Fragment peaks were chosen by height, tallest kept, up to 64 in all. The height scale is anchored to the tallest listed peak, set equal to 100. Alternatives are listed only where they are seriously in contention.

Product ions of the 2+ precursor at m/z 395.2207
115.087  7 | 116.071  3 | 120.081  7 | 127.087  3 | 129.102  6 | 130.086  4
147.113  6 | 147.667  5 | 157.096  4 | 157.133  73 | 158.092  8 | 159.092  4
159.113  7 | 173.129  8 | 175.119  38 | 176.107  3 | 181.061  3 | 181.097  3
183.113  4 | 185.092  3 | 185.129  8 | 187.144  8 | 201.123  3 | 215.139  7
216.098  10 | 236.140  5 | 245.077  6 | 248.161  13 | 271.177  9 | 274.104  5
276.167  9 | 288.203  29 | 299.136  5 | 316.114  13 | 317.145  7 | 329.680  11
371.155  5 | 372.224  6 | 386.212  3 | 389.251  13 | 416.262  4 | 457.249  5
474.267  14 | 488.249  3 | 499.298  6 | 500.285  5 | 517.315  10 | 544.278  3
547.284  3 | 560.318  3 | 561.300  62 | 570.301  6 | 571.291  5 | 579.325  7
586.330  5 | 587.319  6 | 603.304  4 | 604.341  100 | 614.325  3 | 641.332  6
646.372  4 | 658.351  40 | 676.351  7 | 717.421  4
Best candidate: LDEAITK
Estimated probability: 60%
Other possibilities: LDEALTK (confidence 30%)
Observed mass: 788.427 Da
Fragment ions for the first candidate:
115.087  7 <unknown> | 116.071  3 <unknown> | 120.081  7 <unknown> | 127.087  3 <unknown> | 129.102  6 <y1-H2O> | 130.086  4 <y1-NH3>
147.113  6 <y1> | 147.667  5 <unknown> | 157.096  4 <unknown> | 157.133  73 <unknown> | 158.092  8 <unknown> | 159.092  4 <unknown>
159.113  7 <unknown> | 173.129  8 <unknown> | 175.119  38 <unknown> | 176.107  3 <unknown> | 181.061  3 <unknown> | 181.097  3 <unknown>
183.113  4 <unknown> | 185.092  3 <unknown> | 185.129  8 <unknown> | 187.144  8 <unknown> | 201.123  3 <a2> | 215.139  7 <unknown>
216.098  10 <unknown> | 236.140  5 <unknown> | 245.077  6 <unknown> | 248.161  13 <y2> | 271.177  9 <unknown> | 274.104  5 <unknown>
276.167  9 <unknown> | 288.203  29 <unknown> | 299.136  5 <unknown> | 316.114  13 <unknown> | 317.145  7 <unknown> | 329.680  11 <y6-H2O^2>
371.155  5 <unknown> | 372.224  6 <unknown> | 386.212  3 <parent-H2O^2> | 389.251  13 <unknown> | 416.262  4 <unknown> | 457.249  5 <unknown>
474.267  14 <unknown> | 488.249  3 <unknown> | 499.298  6 <unknown> | 500.285  5 <unknown> | 517.315  10 <unknown> | 544.278  3 <unknown>
547.284  3 <unknown> | 560.318  3 <unknown> | 561.300  62 <unknown> | 570.301  6 <unknown> | 571.291  5 <unknown> | 579.325  7 <unknown>
586.330  5 <unknown> | 587.319  6 <unknown> | 603.304  4 <unknown> | 604.341  100 <unknown> | 614.325  3 <unknown> | 641.332  6 <unknown>
646.372  4 <unknown> | 658.351  40 <y6-H2O> | 676.351  7 <y6> | 717.421  4 <unknown>

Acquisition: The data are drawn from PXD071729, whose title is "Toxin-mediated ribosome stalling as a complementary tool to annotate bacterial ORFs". Species sampled: Mycobacterium tuberculosis H37Rv. Digestion of the proteins employed trypsin. Analysis was carried out on Orbitrap Eclipse.